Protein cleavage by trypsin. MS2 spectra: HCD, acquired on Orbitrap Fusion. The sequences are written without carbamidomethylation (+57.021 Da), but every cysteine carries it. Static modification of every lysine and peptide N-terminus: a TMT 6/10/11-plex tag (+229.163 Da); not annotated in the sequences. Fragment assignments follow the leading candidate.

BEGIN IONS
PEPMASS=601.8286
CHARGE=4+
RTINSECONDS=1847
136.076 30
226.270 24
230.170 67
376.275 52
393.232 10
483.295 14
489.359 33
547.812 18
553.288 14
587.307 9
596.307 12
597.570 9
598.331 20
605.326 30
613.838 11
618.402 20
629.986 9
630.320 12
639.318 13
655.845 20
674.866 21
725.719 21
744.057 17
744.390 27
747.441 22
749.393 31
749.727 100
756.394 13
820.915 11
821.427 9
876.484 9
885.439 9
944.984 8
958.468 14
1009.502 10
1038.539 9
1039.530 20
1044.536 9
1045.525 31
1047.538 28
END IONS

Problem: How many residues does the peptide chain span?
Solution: Length: 13 residues.

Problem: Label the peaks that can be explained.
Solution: 376.275 -> y1 +K, 489.359 -> y2 +I, 618.402 -> y3 +E, 747.441 -> y4 +E, 876.484 -> y5 +E, 598.331 -> y7^2 +RY, 655.845 -> y8^2 +D, 393.232 -> b1 +Y, 483.295 -> b4^2 +SQK, 547.812 -> b5^2 +E, 605.326 -> b6^2 +D, 553.288 -> b9^3 +RYE, 596.307 -> b10^3 +E, 958.468 -> b11^2 +E, 639.318 -> b11^3, 674.866 -> b7-NH3^2, 756.394 -> b8-NH3^2, 820.915 -> b9-NH3^2, 885.439 -> b10-NH3^2, 597.570 -> p-NH3^4, 136.076 -> Y immonium, 230.170 -> cleaved tag

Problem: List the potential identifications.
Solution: YSQKEDRYEEEIK, probability 0.99

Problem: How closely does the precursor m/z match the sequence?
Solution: Calc. m/z 601.8295, error -1.6 ppm.

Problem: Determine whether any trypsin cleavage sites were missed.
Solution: n = 2; after K4 and R7.

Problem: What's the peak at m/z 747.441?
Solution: The ion at m/z 747.441 is y4, corresponding to the last 4 residues (EEIK), charge 1+.